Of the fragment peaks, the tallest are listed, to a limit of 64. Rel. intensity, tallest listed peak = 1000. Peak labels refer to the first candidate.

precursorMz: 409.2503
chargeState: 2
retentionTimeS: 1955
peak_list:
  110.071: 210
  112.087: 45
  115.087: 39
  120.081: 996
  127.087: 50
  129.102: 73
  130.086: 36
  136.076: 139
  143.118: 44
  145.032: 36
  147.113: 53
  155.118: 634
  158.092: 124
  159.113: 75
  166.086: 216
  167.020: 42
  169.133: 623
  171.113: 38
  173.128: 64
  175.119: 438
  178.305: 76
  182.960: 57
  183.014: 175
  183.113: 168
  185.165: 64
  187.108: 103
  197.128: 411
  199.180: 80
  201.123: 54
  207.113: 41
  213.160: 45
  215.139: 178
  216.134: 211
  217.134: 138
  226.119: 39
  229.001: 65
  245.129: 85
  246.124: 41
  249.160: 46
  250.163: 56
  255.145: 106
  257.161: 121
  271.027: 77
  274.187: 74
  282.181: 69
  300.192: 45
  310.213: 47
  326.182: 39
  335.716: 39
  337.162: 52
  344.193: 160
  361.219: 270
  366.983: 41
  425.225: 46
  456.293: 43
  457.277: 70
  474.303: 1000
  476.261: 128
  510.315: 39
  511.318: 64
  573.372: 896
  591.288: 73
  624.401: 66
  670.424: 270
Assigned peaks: 175.119 = y1 +R, 274.187 = y2 +V, 361.219 = y3 +S, 474.303 = y4 +I, 573.372 = y5 +V, 670.424 = y6 +P, 335.716 = y6^2+, 245.129 = b2 +FP, 344.193 = b3 +V, 457.277 = b4 +I, 158.092 = y1-NH3, 257.161 = y2-NH3, 456.293 = y4-H2O, 326.182 = b3-H2O, 217.134 = a2, 159.113 = internal SV-CO, 169.133 = internal PV-CO, 173.128 = internal IS-CO, 183.113 = internal IS-H2O, 185.165 = internal VI-CO, 187.108 = internal SV, 197.128 = internal PV, 201.123 = internal IS, 213.160 = internal VI, 282.181 = internal VIS-H2O, 300.192 = internal VIS, 310.213 = internal PVI, 112.087 = Imm-R-NH3, 120.081 = Imm-F
Assignment: FPVISVR (0.99)
PTMs: none
Calculated mass: 816.4858 Da
Precursor mass error: +0.3 ppm
Explained intensity: 66%
Bond coverage: 6 of 6
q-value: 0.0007
Protein: Phospholipase B-like (O3P69_020097, A0AAW0TJR1)
Protein's organism: Scylla paramamosain

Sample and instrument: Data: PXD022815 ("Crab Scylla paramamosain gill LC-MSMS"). Source species: Scylla paramamosain. Proteins were cut into peptides with trypsin. Tandem mass spectra were obtained on Orbitrap Fusion Lumos by means of HCD fragmentation.